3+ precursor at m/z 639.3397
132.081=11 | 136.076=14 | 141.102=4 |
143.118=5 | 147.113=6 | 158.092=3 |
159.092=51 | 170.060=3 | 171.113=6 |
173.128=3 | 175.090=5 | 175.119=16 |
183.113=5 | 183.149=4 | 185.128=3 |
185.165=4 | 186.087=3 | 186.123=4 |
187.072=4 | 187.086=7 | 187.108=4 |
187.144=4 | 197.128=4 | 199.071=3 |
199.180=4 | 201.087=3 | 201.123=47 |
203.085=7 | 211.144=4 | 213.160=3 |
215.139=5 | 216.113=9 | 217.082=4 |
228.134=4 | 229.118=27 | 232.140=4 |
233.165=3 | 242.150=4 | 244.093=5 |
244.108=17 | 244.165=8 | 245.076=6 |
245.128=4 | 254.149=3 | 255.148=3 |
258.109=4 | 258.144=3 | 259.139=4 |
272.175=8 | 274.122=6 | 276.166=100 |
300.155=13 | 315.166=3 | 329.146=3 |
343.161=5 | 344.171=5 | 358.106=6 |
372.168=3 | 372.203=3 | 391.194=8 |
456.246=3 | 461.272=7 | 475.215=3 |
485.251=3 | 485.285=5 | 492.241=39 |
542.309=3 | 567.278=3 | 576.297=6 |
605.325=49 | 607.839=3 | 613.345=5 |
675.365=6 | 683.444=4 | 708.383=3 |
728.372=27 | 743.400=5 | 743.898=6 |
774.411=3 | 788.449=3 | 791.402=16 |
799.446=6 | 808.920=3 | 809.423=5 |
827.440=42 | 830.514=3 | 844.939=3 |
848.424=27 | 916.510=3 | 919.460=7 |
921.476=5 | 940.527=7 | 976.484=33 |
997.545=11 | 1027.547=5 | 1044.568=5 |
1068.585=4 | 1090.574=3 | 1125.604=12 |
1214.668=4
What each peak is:
y1 +K 147.113
y4 +GKE 461.272
y5 +D 576.297
y6 +V 675.365
y7 +I 788.449
y8 +Q 916.510
y9 +Q 1044.568
y11 +GI 1214.668
y11++ 607.839
y14++ +AAE 743.400
y15++ +M 808.920
b2 +DL 229.118
b3 +A 300.155
y2-H2O 258.144
y9-NH3 1027.547
a2 201.123
y14++ isotope 743.898
y15++ isotope 809.423
Rank 1: DLAMAAEGIQQIVDGKEK [highly likely, 90%]
Formula: C81H138N22O29S
Calculated monoisotopic mass: 1914.9721 Da
Share of listed intensity explained: 17%
Order taken from the database: D1-L2, A5-E7, G8-I9, G15-E17

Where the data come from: The peptides result from digestion with trypsin. The instrument in this experiment was Q Exactive; ions were fragmented by HCD.